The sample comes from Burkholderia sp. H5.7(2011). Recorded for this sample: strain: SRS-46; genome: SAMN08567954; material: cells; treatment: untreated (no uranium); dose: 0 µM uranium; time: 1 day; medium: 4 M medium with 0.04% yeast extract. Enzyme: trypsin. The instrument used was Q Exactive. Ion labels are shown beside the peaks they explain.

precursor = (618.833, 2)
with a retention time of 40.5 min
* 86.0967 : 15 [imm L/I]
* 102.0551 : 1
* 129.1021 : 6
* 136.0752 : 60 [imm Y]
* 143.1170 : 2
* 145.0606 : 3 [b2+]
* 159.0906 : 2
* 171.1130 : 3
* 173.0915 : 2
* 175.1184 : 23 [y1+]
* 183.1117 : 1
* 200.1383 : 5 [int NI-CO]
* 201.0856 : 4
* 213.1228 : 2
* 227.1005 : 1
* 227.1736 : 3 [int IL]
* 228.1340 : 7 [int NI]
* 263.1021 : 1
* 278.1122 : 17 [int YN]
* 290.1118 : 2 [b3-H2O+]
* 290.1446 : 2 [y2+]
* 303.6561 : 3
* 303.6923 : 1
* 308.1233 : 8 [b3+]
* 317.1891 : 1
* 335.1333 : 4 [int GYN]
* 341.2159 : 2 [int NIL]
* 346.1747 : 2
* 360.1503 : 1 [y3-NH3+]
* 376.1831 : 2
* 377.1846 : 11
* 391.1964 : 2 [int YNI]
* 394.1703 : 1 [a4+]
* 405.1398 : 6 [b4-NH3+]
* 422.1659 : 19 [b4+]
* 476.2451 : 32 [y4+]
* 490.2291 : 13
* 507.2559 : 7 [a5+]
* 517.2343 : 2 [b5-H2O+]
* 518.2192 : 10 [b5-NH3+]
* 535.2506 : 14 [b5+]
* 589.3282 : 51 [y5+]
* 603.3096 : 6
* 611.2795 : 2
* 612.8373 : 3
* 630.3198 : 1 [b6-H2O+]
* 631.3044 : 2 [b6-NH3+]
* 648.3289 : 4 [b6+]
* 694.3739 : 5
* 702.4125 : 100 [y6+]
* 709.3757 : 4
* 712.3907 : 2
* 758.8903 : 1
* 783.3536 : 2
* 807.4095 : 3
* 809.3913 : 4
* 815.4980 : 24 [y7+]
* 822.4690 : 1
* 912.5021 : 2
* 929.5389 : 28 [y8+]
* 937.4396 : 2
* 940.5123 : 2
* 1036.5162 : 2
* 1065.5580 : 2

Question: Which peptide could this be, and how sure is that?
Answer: SGYNILIVSDR - 0.99

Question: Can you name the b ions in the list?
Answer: b2, b3, b4, b5 and b6.

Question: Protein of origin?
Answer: Glutamate synthase [NADPH] large chain (DM43_6149, A0AA89CFQ7, Burkholderia cepacia), residues 636 to 646 (shared; other genes: 13).